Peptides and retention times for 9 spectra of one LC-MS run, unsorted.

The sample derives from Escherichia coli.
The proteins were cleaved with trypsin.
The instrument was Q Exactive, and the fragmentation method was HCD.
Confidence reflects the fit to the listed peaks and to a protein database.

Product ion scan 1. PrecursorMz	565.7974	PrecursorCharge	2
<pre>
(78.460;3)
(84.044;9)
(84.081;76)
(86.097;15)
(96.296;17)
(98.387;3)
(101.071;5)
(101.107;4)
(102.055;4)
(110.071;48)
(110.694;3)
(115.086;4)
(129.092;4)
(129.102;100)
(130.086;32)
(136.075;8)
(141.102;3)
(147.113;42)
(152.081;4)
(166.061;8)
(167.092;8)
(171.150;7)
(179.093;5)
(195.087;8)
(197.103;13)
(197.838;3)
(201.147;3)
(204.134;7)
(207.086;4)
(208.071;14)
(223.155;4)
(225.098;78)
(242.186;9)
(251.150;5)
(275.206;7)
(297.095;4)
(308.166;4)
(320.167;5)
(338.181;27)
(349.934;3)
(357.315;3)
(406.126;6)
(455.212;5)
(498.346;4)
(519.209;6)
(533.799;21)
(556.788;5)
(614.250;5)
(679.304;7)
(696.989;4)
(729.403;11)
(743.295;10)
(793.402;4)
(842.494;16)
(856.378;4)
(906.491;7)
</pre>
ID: SHLM(+15.99)EELKK - almost certain, 99%
Fragment matches: 147.11 [y(1)+ +K], 275.21 [y(2)+ +K], 793.40 [y(6)+], 906.49 [y(7)+ +L], 225.10 [b(2)+ +SH], 338.18 [b(3)+ +L], 614.25 [b(5)+ +M(+15.99)E], 743.30 [b(6)+ +E], 856.38 [b(7)+ +L], 129.10 [y(1)-H2O+], 130.09 [y(1)-NH3+], 842.49 [y(7)-CH4SO+], 207.09 [b(2)-H2O+], 320.17 [b(3)-H2O+], 679.30 [b(6)-CH4SO+], 197.10 [a(2)+], 533.80 [precursor-CH4SO++], 556.79 [precursor-H2O++], 223.16 [internal-HL-CO], 242.19 [internal-LK], 251.15 [internal-HL], 406.13 [internal-M(+15.99)EE], 519.21 [internal-LM(+15.99)EE], 84.04 [immonium E-H2O], 84.08 [immonium K-NH3], 86.10 [immonium L/I], 101.11 [immonium K], 102.06 [immonium E], 110.07 [immonium H]
RT: 17.7 min

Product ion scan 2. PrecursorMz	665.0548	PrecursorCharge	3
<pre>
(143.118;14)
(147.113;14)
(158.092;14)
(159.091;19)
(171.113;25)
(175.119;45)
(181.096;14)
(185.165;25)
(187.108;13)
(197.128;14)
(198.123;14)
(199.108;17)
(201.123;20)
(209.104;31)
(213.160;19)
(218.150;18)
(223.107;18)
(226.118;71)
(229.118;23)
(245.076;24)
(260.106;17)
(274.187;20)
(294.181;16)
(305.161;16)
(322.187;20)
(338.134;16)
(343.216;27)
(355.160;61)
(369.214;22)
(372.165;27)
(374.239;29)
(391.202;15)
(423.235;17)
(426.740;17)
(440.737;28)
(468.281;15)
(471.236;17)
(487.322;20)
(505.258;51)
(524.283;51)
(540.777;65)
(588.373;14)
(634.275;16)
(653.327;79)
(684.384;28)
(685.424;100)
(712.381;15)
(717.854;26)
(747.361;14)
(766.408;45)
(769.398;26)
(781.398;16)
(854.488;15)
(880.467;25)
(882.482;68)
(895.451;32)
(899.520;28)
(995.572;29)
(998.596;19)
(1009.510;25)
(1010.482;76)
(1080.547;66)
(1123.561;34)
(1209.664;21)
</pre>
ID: LGVASHFGLLVDVPTIGVAK - almost certain, 99%
Fragment matches: 147.11 [y(1)+ +K], 218.15 [y(2)+ +A], 374.24 [y(4)+ +GV], 487.32 [y(5)+ +I], 588.37 [y(6)+ +T], 685.42 [y(7)+ +P], 343.22 [y(7)++], 899.52 [y(9)+ +DV], 998.60 [y(10)+ +V], 171.11 [b(2)+ +LG], 712.38 [b(7)+], 769.40 [b(8)+ +G], 882.48 [b(9)+ +L], 995.57 [b(10)+ +L], 1209.66 [b(12)+ +VD], 201.12 [y(2)-NH3+], 143.12 [a(2)+], 684.38 [a(7)+], 854.49 [a(9)+], 369.21 [internal-PTIG], 372.17 [internal-SHF], 468.28 [internal-PTIGV]
RT: 73.4 min

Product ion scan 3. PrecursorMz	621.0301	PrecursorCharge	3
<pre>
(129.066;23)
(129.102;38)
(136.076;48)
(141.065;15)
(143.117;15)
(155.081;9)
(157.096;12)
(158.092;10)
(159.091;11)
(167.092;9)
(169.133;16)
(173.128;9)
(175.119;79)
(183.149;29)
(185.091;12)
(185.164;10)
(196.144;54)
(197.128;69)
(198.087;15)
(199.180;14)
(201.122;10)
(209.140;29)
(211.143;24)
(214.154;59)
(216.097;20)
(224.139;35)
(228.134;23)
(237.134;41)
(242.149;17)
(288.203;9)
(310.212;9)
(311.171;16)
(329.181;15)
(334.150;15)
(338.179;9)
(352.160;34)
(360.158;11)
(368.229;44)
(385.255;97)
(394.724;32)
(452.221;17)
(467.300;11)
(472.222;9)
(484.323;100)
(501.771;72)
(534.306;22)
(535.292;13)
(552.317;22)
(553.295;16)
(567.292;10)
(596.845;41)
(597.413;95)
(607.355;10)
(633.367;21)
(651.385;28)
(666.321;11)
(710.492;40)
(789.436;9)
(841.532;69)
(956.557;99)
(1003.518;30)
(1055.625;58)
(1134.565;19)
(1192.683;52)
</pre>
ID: QLINTVHVDMLIVPLR - almost certain, 99%
Fragment matches: 175.12 [y(1)+ +R], 288.20 [y(2)+ +L], 385.26 [y(3)+ +P], 484.32 [y(4)+ +V], 597.41 [y(5)+ +I], 710.49 [y(6)+ +L], 841.53 [y(7)+ +M], 956.56 [y(8)+ +D], 1055.63 [y(9)+ +V], 1192.68 [y(10)+ +H], 596.85 [y(10)++], 242.15 [b(2)+ +QL], 158.09 [y(1)-NH3+], 368.23 [y(3)-NH3+], 467.30 [y(4)-NH3+], 224.14 [b(2)-H2O+], 552.32 [b(5)-H2O+], 553.30 [b(5)-NH3+], 651.39 [b(6)-H2O+], 394.72 [b(7)-H2O++], 1003.52 [b(9)-NH3+], 501.77 [b(9)-H2O++], 1134.57 [b(10)-NH3+], 567.29 [b(10)-H2O++], 214.15 [a(2)+], 169.13 [internal-VP-CO], 173.13 [internal-TV-CO], 183.15 [internal-PL-CO], 197.13 [internal-VP], 198.09 [internal-NT-H2O], 201.12 [internal-TV], 209.14 [internal-VH-CO], 211.14 [internal-PL], 216.10 [internal-NT], 228.13 [internal-IN], 237.13 [internal-VH], 310.21 [internal-IVP], 311.17 [internal-INT-H2O], 329.18 [internal-INT], 338.18 [internal-TVH], 352.16 [internal-HVD], 360.16 [internal-DML], 452.22 [internal-NTVH]
RT: 72.8 min

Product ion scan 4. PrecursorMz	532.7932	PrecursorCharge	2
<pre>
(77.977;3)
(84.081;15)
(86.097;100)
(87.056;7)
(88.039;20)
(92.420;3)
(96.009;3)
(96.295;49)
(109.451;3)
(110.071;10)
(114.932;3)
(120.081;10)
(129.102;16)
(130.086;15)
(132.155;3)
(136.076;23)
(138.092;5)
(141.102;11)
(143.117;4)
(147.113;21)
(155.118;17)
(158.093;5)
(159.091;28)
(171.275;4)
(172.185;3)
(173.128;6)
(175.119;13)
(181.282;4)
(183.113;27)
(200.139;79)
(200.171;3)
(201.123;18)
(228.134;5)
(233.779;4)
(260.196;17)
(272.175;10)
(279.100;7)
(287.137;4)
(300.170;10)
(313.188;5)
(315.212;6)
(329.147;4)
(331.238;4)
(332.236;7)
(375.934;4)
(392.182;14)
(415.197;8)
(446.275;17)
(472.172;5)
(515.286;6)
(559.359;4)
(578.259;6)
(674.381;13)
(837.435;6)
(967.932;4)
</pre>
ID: NLYDIWLK - almost certain, 99%
Fragment matches: 147.11 [y(1)+ +K], 260.20 [y(2)+ +L], 446.28 [y(3)+ +W], 559.36 [y(4)+ +I], 674.38 [y(5)+ +D], 228.13 [b(2)+ +NL], 129.10 [y(1)-H2O+], 130.09 [y(1)-NH3+], 87.06 [a(1)+], 200.14 [a(2)+], 272.18 [internal-IW-CO], 279.10 [internal-YD], 300.17 [internal-IW], 392.18 [internal-LYD], 415.20 [internal-DIW], 578.26 [internal-YDIW], 84.08 [immonium K-NH3], 86.10 [immonium L/I], 88.04 [immonium D], 136.08 [immonium Y], 159.09 [immonium W]
RT: 67.7 min

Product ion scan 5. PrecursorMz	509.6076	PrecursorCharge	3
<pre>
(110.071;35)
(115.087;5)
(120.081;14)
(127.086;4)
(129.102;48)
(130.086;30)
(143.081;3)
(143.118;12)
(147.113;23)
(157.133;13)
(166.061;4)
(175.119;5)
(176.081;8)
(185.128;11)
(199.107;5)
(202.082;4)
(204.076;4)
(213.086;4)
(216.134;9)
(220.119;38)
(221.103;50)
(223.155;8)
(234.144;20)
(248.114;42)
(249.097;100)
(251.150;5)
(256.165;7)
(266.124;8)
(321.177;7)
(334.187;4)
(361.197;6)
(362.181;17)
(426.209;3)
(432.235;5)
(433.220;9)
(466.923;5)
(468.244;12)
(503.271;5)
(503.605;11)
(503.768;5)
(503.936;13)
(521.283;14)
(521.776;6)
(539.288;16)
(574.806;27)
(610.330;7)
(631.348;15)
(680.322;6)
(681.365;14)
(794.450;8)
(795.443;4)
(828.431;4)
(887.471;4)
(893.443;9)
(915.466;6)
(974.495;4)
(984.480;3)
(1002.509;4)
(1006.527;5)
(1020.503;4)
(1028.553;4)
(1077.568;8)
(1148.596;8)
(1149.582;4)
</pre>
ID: QHIAALGRPDFSSK - almost certain, 99%
Fragment matches: 147.11 [y(1)+ +K], 234.14 [y(2)+ +S], 321.18 [y(3)+ +S], 468.24 [y(4)+ +F], 680.32 [y(6)+ +PD], 893.44 [y(8)+ +GR], 1006.53 [y(9)+ +L], 503.77 [y(9)++], 1077.57 [y(10)+ +A], 539.29 [y(10)++], 1148.60 [y(11)+ +A], 574.81 [y(11)++], 631.35 [y(12)++ +I], 466.92 [y(13)+++ +H], 266.12 [b(2)+ +QH], 521.28 [b(5)+ +IAA], 129.10 [y(1)-H2O+], 130.09 [y(1)-NH3+], 216.13 [y(2)-H2O+], 248.11 [b(2)-H2O+], 249.10 [b(2)-NH3+], 361.20 [b(3)-H2O+], 362.18 [b(3)-NH3+], 432.24 [b(4)-H2O+], 433.22 [b(4)-NH3+], 503.27 [b(5)-H2O+], 521.78 [b(10)-NH3++], 503.61 [precursor-H2O+++], 503.94 [precursor-NH3+++], 115.09 [internal-AA-CO], 143.08 [internal-AA], 157.13 [internal-IA-CO], 185.13 [internal-IA], 213.09 [internal-PD], 223.16 [internal-HI-CO], 251.15 [internal-HI], 256.17 [internal-IAA], 426.21 [internal-GRPD], 110.07 [immonium H], 120.08 [immonium F]
RT: 26.8 min

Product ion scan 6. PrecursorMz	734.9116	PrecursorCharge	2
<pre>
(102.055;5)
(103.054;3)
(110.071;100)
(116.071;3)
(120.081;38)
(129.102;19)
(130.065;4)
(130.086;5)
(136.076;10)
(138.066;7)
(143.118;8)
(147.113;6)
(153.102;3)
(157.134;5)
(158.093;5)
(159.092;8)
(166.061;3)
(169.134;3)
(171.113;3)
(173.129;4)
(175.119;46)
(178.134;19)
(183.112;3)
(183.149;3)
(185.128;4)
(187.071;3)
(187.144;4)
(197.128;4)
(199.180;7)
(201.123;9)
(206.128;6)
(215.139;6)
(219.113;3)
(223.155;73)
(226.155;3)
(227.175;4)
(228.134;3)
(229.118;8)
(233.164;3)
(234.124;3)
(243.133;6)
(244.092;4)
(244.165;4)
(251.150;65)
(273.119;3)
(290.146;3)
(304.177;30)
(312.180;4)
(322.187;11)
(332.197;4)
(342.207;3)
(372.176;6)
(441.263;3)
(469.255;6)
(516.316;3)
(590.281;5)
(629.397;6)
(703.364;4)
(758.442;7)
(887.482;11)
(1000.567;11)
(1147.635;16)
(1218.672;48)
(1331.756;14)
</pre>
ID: HLAFIEEILLDR - almost certain, 99%
Fragment matches: 175.12 [y(1)+ +R], 290.15 [y(2)+ +D], 516.32 [y(4)+ +LL], 629.40 [y(5)+ +I], 758.44 [y(6)+ +E], 887.48 [y(7)+ +E], 1000.57 [y(8)+ +I], 1147.64 [y(9)+ +F], 1218.67 [y(10)+ +A], 1331.76 [y(11)+ +L], 251.15 [b(2)+ +HL], 322.19 [b(3)+ +A], 469.26 [b(4)+ +F], 158.09 [y(1)-NH3+], 273.12 [y(2)-NH3+], 304.18 [b(3)-H2O+], 223.16 [a(2)+], 441.26 [a(4)+], 157.13 [internal-LA-CO], 185.13 [internal-LA], 199.18 [internal-IL-CO], 201.12 [internal-LD-CO], 215.14 [internal-IE-CO], 219.11 [internal-AF], 227.18 [internal-IL], 229.12 [internal-LD], 243.13 [internal-IE], 332.20 [internal-LAF], 372.18 [internal-IEE], 102.06 [immonium E], 110.07 [immonium H], 120.08 [immonium F]
RT: 75.9 min

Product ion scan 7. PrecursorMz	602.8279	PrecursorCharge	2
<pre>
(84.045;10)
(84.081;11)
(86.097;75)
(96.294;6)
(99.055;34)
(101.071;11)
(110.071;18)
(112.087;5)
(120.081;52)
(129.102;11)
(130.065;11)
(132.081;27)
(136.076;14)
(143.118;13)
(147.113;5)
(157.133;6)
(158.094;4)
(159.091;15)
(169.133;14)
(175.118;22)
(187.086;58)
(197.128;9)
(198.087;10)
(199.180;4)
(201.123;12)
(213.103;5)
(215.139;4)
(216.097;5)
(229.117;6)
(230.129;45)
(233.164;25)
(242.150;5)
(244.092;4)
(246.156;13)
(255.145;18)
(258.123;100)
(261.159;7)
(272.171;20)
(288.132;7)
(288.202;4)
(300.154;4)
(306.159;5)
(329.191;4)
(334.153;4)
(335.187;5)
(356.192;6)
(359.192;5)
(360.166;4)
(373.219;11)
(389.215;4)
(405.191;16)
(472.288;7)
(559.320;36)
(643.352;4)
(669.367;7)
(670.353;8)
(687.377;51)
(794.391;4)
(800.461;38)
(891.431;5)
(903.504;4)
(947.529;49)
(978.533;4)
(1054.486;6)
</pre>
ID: AWFIQSVTPR - almost certain, 99%
Fragment matches: 175.12 [y(1)+ +R], 272.17 [y(2)+ +P], 373.22 [y(3)+ +T], 472.29 [y(4)+ +V], 559.32 [y(5)+ +S], 687.38 [y(6)+ +Q], 800.46 [y(7)+ +I], 947.53 [y(8)+ +F], 258.12 [b(2)+ +AW], 405.19 [b(3)+ +F], 158.09 [y(1)-NH3+], 255.15 [y(2)-NH3+], 356.19 [y(3)-NH3+], 669.37 [y(6)-H2O+], 670.35 [y(6)-NH3+], 335.19 [y(6)-H2O++], 230.13 [a(2)+], 198.09 [internal-QS-H2O], 201.12 [internal-VT], 216.10 [internal-QS], 233.16 [internal-FI-CO], 242.15 [internal-IQ], 261.16 [internal-FI], 306.16 [internal-WF-CO], 334.15 [internal-WF], 389.22 [internal-FIQ], 84.05 [immonium Q-NH3], 86.10 [immonium L/I], 101.07 [immonium Q], 112.09 [immonium R-NH3], 120.08 [immonium F], 159.09 [immonium W]
RT: 56.9 min

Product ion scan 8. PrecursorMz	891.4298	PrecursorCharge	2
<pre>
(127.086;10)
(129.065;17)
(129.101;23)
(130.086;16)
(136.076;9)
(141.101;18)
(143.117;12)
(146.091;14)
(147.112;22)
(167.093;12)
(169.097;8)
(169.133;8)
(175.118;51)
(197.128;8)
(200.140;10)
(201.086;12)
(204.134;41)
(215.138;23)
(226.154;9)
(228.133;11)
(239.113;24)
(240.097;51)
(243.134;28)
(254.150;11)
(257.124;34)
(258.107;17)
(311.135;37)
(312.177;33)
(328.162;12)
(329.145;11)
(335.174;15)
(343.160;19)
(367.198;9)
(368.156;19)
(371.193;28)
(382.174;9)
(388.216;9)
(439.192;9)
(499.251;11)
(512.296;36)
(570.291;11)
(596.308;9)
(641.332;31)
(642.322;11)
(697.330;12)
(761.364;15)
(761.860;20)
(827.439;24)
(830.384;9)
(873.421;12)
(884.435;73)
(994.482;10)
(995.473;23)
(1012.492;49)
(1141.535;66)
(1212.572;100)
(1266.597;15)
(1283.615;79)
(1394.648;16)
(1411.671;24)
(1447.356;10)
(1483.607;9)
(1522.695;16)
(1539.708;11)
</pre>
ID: IEQQAAEQGWESLHR - almost certain, 99%
Fragment matches: 175.12 [y(1)+ +R], 312.18 [y(2)+ +H], 512.30 [y(4)+ +SL], 884.44 [y(7)+ +GWE], 1012.49 [y(8)+ +Q], 1212.57 [y(10)+ +AE], 1283.62 [y(11)+ +A], 1411.67 [y(12)+ +Q], 243.13 [b(2)+ +IE], 371.19 [b(3)+ +Q], 499.25 [b(4)+ +Q], 570.29 [b(5)+ +A], 641.33 [b(6)+ +A], 1141.54 [b(10)+], 994.48 [y(8)-H2O+], 995.47 [y(8)-NH3+], 1266.60 [y(11)-NH3+], 1394.65 [y(12)-NH3+], 697.33 [y(12)-H2O++], 1522.70 [y(13)-NH3+], 761.36 [y(13)-H2O++], 761.86 [y(13)-NH3++], 215.14 [a(2)+], 201.09 [internal-AE], 240.10 [internal-EQ-H2O], 257.12 [internal-QQ], 258.11 [internal-EQ], 311.14 [internal-AEQ-H2O], 328.16 [internal-QQA], 329.15 [internal-AEQ]
RT: 34.5 min

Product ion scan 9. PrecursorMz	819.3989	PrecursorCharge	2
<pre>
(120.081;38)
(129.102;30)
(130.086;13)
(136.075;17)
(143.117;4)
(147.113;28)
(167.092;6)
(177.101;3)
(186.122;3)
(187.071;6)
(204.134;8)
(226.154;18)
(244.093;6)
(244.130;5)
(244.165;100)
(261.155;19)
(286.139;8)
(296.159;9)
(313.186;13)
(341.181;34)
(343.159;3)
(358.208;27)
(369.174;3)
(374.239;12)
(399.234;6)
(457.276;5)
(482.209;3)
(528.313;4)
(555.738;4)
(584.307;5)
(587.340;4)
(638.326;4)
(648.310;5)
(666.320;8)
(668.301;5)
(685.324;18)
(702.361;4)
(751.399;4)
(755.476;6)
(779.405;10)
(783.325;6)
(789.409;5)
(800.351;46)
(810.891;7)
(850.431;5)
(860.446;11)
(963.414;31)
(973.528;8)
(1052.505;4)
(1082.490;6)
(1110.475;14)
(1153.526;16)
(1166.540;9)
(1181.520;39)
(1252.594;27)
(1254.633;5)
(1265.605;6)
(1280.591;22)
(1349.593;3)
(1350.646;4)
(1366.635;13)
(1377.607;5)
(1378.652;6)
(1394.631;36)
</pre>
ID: RLENGDDYFAVNPK - almost certain, 99%
Fragment matches: 147.11 [y(1)+ +K], 244.17 [y(2)+ +P], 358.21 [y(3)+ +N], 457.28 [y(4)+ +V], 528.31 [y(5)+ +A], 399.23 [b(3)+ +RLE], 685.32 [b(6)+ +NGD], 800.35 [b(7)+ +D], 963.41 [b(8)+ +Y], 482.21 [b(8)++], 1110.48 [b(9)+ +F], 1181.52 [b(10)+ +A], 1280.59 [b(11)+ +V], 1394.63 [b(12)+ +N], 129.10 [y(1)-H2O+], 130.09 [y(1)-NH3+], 226.15 [y(2)-H2O+], 341.18 [y(3)-NH3+], 668.30 [b(6)-NH3+], 783.33 [b(7)-NH3+], 1377.61 [b(12)-NH3+], 1082.49 [a(9)+], 1153.53 [a(10)+], 1252.59 [a(11)+], 1366.64 [a(12)+], 810.89 [precursor-NH3++], 244.09 [internal-EN], 120.08 [immonium F], 136.08 [immonium Y]
RT: 35.3 min